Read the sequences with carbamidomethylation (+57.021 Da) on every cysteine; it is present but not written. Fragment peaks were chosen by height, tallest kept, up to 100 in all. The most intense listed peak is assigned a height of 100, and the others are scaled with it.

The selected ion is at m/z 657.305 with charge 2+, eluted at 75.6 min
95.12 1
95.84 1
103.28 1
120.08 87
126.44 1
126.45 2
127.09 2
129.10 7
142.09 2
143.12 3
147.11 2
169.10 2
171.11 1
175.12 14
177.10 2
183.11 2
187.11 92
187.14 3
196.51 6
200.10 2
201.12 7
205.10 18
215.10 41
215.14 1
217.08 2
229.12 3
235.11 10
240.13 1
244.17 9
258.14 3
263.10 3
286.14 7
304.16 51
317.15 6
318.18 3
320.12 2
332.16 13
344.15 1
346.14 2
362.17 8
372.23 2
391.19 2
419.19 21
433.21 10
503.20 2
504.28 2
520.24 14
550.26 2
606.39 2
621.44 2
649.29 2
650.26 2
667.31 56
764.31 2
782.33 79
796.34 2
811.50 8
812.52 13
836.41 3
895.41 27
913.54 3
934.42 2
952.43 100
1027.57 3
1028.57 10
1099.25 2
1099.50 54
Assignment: DVFGLDFTDER
Certainty: near certain, 99%
Modifications: none
Calculated monoisotopic mass: 1312.5935 Da
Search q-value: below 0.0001
Precursor neutral mass: 1312.595 Da
Fragment assignments: 120.08: imm F; 143.12: GL-CO internal; 171.11: GL internal; 175.12: y1; 177.10: FG-CO internal; 187.11: a2; 201.12: LD-CO internal; 205.10: FG internal; 215.10: b2; 217.08: TD internal; 229.12: LD internal; 235.11: DF-CO internal; 263.10: DF internal; 286.14: GLD internal; 304.16: y2; 318.18: FGL internal; 362.17: b3; 419.19: b4; 433.21: FGLD internal; 520.24: y4; 550.26: y9^2; 649.29: y5-H2O; 667.31: y5; 782.33: y6; 895.41: b8; 934.42: y8-H2O; 952.43: y8; 1099.50: y9

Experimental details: The sample was prepared from Sordaria macrospora. The proteins underwent trypsin digestion.